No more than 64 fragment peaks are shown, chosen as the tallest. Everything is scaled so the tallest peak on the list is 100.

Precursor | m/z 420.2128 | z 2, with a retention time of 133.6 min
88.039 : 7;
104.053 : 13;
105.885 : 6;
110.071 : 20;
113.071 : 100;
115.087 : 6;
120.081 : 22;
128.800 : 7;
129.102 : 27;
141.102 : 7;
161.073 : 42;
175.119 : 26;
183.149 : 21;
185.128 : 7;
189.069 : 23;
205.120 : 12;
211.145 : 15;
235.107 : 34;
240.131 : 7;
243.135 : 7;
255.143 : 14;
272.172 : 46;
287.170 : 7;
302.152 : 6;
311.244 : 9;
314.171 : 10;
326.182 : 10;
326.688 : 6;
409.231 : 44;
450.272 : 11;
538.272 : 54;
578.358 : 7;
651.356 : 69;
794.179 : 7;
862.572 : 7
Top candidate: GMLEHPR (confidence 99%)
Formula: C35H58N12O10S; Calculated monoisotopic mass: 838.4120 Da; Error: -1.1 ppm; Bonds covered: 5 of 6; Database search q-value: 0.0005; Protein: Transcriptional regulator, TetR family (ttk, Q1LS48); Organism: Cupriavidus metallidurans; Measured neutral mass: 838.411 Da; Cleavage: one end was not made by the enzyme; Residues the ladder does not order: G1-M2
Fragment ions:
- imm. M, 104.053
- imm. H, 110.071
- a2+, 161.073
- y1+, 175.119
- b2+, 189.069
- int(LE), 243.135
- y2-NH3+, 255.143
- y2+, 272.172
- b3+, 302.152
- y5++, 326.182
- y3+, 409.231
- y4+, 538.272
- y5+, 651.356

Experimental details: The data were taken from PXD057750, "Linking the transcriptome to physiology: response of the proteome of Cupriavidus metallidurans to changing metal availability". The sample was prepared from Cupriavidus metallidurans CH34. Experimental condition: medium: Tris-buffered mineral salt medium with sodium gluconate. Protease used: trypsin. Mass spectrometer Orbitrap Exploris 480, fragmentation HCD.